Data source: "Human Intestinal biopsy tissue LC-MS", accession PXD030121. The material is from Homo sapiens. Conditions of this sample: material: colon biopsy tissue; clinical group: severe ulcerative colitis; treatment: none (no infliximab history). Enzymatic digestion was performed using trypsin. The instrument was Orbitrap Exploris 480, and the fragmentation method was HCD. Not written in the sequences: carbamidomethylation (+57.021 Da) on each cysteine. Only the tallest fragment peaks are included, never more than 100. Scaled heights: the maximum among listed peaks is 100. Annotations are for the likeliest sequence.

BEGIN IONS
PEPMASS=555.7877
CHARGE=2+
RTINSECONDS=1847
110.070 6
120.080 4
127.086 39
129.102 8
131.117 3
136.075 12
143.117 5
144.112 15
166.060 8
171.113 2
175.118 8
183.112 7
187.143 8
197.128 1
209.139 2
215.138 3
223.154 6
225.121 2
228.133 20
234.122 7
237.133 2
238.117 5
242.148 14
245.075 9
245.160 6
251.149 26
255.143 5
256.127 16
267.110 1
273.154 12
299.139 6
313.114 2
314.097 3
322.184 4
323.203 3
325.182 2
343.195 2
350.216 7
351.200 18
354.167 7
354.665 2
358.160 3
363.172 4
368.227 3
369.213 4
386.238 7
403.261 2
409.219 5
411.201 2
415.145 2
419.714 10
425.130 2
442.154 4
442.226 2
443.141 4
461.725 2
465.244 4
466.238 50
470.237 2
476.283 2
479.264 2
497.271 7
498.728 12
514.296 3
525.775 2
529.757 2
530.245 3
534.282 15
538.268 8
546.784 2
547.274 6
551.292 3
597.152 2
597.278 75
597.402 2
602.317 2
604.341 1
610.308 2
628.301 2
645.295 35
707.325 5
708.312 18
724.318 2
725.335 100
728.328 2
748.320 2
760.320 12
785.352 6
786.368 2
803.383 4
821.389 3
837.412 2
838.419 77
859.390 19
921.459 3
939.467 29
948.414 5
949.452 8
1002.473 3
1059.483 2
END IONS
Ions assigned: 175.12 [y(1) +R], 322.18 [y(2) +F], 409.22 [y(3) +S], 466.24 [y(4) +G], 597.28 [y(5) +M], 725.34 [y(6) +Q], 363.17 [y(6)(2+)], 838.42 [y(7) +I], 419.71 [y(7)(2+)], 939.47 [y(8) +T], 470.24 [y(8)(2+)], 273.15 [b(2) +K(carb)T], 386.24 [b(3) +I], 514.30 [b(4) +Q], 707.33 [y(6)-H2O], 708.31 [y(6)-NH3], 354.17 [y(6)-H2O(2+)], 821.39 [y(7)-NH3], 411.20 [y(7)-NH3(2+)], 921.46 [y(8)-H2O], 461.73 [y(8)-NH3(2+)], 255.14 [b(2)-H2O], 256.13 [b(2)-NH3], 368.23 [b(3)-H2O], 369.21 [b(3)-NH3], 497.27 [b(4)-NH3], 144.11 [a(1)], 245.16 [a(2)], 546.78 [precursor-H2O(2+)], 547.27 [precursor-NH3(2+)], 187.14 [int TI-CO], 197.13 [int TI-H2O], 215.14 [int TI], 242.15 [int IQ], 343.20 [int TIQ], 120.08 [F immonium]
Candidate peptides:
  K(carb)TIQMGSFR (0.90)
PTMs: carbamylation on K1; Molecular formula: C47H79N15O14S; Calculated mass: 1109.5652 Da; Protein match: Protein canopy homolog 2 (CNPY2, Q9Y2B0); Location: 49-57; Species: Homo sapiens; Precursor neutral mass: 1109.561 Da; Stretches of unproven order: none